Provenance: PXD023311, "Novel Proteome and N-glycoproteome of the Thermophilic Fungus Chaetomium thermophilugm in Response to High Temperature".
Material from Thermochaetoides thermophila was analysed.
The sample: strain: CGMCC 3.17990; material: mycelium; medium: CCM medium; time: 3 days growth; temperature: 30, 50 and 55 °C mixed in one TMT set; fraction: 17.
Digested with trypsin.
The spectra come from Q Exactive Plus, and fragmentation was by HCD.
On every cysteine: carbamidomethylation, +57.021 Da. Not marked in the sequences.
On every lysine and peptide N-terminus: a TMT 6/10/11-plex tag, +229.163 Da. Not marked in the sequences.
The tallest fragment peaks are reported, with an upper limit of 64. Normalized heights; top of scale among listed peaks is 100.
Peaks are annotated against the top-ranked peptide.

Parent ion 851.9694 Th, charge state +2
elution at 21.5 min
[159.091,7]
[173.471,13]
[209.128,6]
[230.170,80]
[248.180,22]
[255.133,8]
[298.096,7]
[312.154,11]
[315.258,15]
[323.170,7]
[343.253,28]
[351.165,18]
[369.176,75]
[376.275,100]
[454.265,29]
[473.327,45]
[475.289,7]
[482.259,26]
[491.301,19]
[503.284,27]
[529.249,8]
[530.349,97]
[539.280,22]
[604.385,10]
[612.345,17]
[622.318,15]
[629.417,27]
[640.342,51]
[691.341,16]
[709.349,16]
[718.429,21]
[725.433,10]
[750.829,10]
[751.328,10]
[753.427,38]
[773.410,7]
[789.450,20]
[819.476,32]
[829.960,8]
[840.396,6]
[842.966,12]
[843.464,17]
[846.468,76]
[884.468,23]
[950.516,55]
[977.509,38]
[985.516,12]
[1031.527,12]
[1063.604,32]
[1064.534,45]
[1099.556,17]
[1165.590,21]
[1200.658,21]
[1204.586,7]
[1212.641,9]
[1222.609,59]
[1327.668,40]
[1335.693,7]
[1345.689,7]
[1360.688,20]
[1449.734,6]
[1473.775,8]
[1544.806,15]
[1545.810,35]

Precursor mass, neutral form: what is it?
1701.924 Da, obtained as 2 × (m/z − 1.00728).

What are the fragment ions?
376.275 [y1]; 491.301 [y2]; 604.385 [y3]; 718.429 [y4]; 819.476 [y5]; 950.516 [y6]; 1063.604 [y7]; 1200.658 [y8]; 1360.688 [y9]; 343.253 [b1]; 503.284 [b2]; 640.342 [b3]; 753.427 [b4]; 884.468 [b5]; 985.516 [b6]; 1099.556 [b7]; 1212.641 [b8]; 1327.668 [b9]; 315.258 [a1]; 475.289 [a2]; 612.345 [a3]; 725.433 [a4]; 842.966 [precursor-H2O(2+)]; 843.464 [precursor-NH3(2+)]; 230.170 [whole tag]

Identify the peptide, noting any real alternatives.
{"LCHLMTNIDK": "99%"}